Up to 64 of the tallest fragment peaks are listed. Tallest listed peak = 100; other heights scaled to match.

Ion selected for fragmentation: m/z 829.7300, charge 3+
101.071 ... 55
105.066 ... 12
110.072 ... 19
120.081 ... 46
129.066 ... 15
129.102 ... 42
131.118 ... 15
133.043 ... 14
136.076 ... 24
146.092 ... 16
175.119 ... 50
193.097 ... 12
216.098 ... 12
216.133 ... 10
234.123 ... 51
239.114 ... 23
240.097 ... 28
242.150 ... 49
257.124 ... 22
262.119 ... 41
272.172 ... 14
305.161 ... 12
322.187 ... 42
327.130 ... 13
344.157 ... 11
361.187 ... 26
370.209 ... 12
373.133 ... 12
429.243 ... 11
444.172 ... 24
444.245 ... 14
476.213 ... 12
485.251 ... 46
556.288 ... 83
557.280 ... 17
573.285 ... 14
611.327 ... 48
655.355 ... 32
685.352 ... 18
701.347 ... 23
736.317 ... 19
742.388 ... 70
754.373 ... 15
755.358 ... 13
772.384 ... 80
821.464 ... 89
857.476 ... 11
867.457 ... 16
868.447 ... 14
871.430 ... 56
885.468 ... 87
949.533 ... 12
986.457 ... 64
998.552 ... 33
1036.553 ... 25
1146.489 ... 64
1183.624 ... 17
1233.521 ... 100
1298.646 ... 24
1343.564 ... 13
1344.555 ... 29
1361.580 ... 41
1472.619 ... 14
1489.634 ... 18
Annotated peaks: 101.07 is imm Q | 120.08 is imm F | 133.04 is imm C(cam) | 136.08 is imm Y | 175.12 is y_1 | 216.10 is int QS | 216.13 is int SK | 242.15 is int IQ | 257.12 is int QQ | 305.16 is y_2-NH3 | 322.19 is y_2 | 344.16 is int QQS | 370.21 is int IQQ | 373.13 is int DEQ | 444.17 is int DEQA | 444.25 is b_4 | 485.25 is y_3 | 556.29 is y_4 | 573.29 is b_5 | 655.36 is y_5 | 701.35 is b_6 | 736.32 is y_12-H2O^2 | 742.39 is y_6 | 754.37 is b_7-H2O | 755.36 is b_7-NH3 | 772.38 is b_7 | 857.48 is a_8 | 867.46 is b_8-H2O | 868.45 is b_8-NH3 | 871.43 is y_7 | 885.47 is b_8 | 986.46 is y_8 | 998.55 is b_9 | 1146.49 is y_9 | 1233.52 is y_10 | 1343.56 is y_11-H2O | 1344.56 is y_11-NH3 | 1361.58 is y_11 | 1472.62 is y_12-NH3 | 1489.63 is y_12
Top hit: LSKDEQAIIQQSC(+57.02)DESVAYFR
Match confidence: near certain, 99%
Next best: none
Formula: C106H167N29O38S
Theoretical neutral mass: 2486.1748 Da
Explained intensity: 69%
Bond coverage: 17 of 20
Measured neutral mass: 2486.168 Da

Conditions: The sample is from Bordetella bronchiseptica. Sample conditions: material: cells; medium: Stainer-Scholte medium. Proteolysis: trypsin. Analysis was carried out on Q Exactive.